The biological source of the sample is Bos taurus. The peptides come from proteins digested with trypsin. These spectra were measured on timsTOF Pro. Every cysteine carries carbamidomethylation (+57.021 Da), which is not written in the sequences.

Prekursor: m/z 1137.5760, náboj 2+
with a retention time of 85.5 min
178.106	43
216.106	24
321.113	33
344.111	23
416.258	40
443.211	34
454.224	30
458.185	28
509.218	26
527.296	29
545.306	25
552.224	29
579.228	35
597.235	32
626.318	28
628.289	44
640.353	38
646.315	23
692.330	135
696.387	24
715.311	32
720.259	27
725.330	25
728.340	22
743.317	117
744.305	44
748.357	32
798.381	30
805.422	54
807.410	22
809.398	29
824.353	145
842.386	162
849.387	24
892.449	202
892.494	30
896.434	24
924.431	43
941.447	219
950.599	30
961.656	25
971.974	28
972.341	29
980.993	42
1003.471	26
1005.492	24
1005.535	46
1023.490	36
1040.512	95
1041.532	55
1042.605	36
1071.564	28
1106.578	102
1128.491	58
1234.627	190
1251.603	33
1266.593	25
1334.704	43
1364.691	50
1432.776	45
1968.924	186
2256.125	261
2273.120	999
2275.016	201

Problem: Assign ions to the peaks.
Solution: y3 (416.258) | y4 (545.306) | y5 (692.330) | y6 (805.422) | y7 (892.449) | y8 (1005.535) | y9 (1106.578) | y10 (1234.627) | y12 (1432.776) | y17 2+ (980.993) | b4 (443.211) | b7 (743.317) | b8 (842.386) | b9 (941.447) | b10 (1040.512) | y4-H2O (527.296) | y17-H2O 2+ (971.974) | y19-NH3 2+ (1071.564) | b6-NH3 (597.235) | b9-NH3 (924.431) | b10-NH3 (1023.490) | b12-H2O (1251.603) | b13-H2O (1364.691) | b18-H2O (1968.924)

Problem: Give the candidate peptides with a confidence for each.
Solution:
- DVVENGEVVVQTLSLM[Oxidation]EQLR - confident, 99%

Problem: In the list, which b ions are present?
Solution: b4, b7, b8, b9 and b10.

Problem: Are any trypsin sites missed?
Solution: None present.

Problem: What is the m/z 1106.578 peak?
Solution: m/z: 1106.578 | Ion: y9 | Description: the last 9 residues (TLSLMEQLR), charge 1+